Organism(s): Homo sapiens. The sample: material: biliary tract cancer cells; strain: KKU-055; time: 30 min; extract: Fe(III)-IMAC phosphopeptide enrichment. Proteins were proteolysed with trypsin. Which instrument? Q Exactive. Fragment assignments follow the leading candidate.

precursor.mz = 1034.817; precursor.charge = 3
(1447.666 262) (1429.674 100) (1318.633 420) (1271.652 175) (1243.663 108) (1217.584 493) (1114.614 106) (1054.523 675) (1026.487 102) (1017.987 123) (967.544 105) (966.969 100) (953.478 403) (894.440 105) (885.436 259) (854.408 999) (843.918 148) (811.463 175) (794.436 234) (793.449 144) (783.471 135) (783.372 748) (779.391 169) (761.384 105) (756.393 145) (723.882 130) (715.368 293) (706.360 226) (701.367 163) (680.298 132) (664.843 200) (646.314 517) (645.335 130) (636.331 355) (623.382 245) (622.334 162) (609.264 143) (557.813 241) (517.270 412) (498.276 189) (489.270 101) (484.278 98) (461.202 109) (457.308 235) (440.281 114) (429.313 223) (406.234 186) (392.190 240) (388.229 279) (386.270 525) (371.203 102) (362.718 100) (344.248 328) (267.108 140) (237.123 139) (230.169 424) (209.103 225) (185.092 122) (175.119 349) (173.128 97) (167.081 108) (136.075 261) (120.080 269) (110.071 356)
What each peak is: [(175.119, "y1"), (388.229, "y3"), (517.270, "y4"), (646.314, "y5"), (783.372, "y6"), (392.190, "y6^2"), (854.408, "y7"), (953.478, "y8"), (1054.523, "y9"), (1217.584, "y10"), (1318.633, "y11"), (1447.666, "y12"), (386.270, "b1"), (457.308, "b2"), (371.203, "y3-NH3"), (1429.674, "y12-H2O"), (440.281, "b2-NH3"), (623.382, "b4-H3PO4"), (362.718, "b5-H3PO4^2"), (811.463, "b6-H3PO4"), (406.234, "b6-H3PO4^2"), (498.276, "b8-H3PO4^2"), (1271.652, "b10-H3PO4"), (636.331, "b10-H3PO4^2"), (664.843, "b11-H3PO4^2"), (715.368, "b12-H3PO4^2"), (779.391, "b13-H3PO4^2"), (843.918, "b14-H3PO4^2"), (894.440, "b15-H3PO4^2"), (1026.487, "b17-H3PO4^2"), (429.313, "a2"), (167.081, "internal SP-H2O"), (185.092, "internal SP"), (209.103, "internal AH"), (267.108, "internal HE"), (461.202, "internal PSFE"), (110.071, "H immonium"), (120.080, "F immonium"), (136.075, "Y immonium"), (230.169, "intact tag")]
Proposed sequence: [+229.1629]-RAPS[+79.9663]TSPSFEGTQETYTVAHEENVR
Probability correct: 0.60
Other possibilities: [+229.1629]-RAPST[+79.9663]SPSFEGTQETYTVAHEENVR, probability 0.25; [+229.1629]-RAPSTS[+79.9663]PSFEGTQETYTVAHEENVR, probability 0.10
The doubt is over which residue is modified.
Protein match: MAPK regulated corepressor interacting protein 2 (MCRIP2, Q9BUT9)
Location: 75-99
Organism: Homo sapiens
Observed mass: 3101.429 Da